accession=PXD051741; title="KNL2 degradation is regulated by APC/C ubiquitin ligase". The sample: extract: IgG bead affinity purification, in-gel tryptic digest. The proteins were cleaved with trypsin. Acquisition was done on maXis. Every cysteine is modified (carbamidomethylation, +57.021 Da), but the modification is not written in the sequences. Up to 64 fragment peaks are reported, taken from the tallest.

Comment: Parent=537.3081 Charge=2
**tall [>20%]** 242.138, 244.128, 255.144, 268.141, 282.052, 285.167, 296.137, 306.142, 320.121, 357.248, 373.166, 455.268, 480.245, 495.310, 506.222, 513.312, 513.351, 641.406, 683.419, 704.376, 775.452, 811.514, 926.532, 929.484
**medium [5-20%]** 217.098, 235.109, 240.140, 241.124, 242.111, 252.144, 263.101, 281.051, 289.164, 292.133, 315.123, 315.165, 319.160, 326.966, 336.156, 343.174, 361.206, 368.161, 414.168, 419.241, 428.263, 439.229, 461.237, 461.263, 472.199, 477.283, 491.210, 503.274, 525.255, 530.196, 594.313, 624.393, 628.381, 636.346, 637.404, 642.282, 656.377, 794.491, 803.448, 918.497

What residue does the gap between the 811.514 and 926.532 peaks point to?
The match is aspartate (D): gap 115.018, residue mass 115.027.

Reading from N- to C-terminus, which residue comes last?
Lysine, i.e. K.

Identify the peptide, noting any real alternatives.
FDGIQRPLK (confidence 0.99)

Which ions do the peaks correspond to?
* 357.25 = y3
* 513.35 = y4
* 641.41 = y5
* 811.51 = y7
* 926.53 = y8
* 263.10 = b2
* 320.12 = b3
* 624.39 = y5-NH3
* 794.49 = y7-NH3
* 455.27 = y8-NH3++
* 235.11 = a2
* 292.13 = a3

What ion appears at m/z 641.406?
What appears at m/z 641.406 is y5, namely the last 5 residues (QRPLK), charge 1+.

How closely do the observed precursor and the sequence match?
The calculated m/z comes out at 537.3087, for an error of -1.2 ppm.